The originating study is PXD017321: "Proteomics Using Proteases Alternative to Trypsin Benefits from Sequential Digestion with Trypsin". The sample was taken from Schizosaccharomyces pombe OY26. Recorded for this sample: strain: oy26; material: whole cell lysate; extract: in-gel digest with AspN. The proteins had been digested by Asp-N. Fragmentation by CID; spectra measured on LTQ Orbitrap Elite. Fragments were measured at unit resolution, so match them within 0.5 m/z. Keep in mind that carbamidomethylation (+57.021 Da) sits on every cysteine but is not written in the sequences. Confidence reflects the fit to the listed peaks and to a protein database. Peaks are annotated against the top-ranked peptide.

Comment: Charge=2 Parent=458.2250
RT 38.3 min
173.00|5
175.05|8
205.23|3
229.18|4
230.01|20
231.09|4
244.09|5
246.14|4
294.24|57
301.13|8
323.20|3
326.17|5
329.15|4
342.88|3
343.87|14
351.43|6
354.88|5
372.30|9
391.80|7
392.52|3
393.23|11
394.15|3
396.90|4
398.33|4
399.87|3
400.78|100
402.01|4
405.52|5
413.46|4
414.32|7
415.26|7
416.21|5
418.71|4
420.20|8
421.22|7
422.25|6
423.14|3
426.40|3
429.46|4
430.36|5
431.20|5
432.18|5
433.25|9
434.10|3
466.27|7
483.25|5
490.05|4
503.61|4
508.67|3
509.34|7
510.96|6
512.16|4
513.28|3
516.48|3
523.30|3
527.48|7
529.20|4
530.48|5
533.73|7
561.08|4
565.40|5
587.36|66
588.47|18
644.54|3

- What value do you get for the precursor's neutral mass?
  914.435 Da = 2 × (m/z − 1.00728).

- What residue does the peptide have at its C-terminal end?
  Arginine, R.

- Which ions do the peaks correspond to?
  175.05 [y(1)+] | 246.14 [y(2)+] | 393.23 [y(3)+] | 587.36 [y(5)+] | 294.24 [y(5)++] | 343.87 [y(6)++] | 372.30 [y(7)++] | 400.78 [y(8)++] | 173.00 [b(2)+] | 230.01 [b(3)+] | 329.15 [b(4)+] | 466.27 [b(5)+] | 523.30 [b(6)+] | 433.25 [y(4)-NH3+] | 301.13 [a(4)+] | 394.15 [y(3)+ isotope] | 434.10 [y(4)-NH3+ isotope] | 588.47 [y(5)+ isotope]

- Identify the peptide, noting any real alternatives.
  DGGVHGFAR
Match confidence: 99%

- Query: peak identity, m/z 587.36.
  The m/z 587.36 peak is y(5)+, meaning the last 5 residues (HGFAR), charge 1+.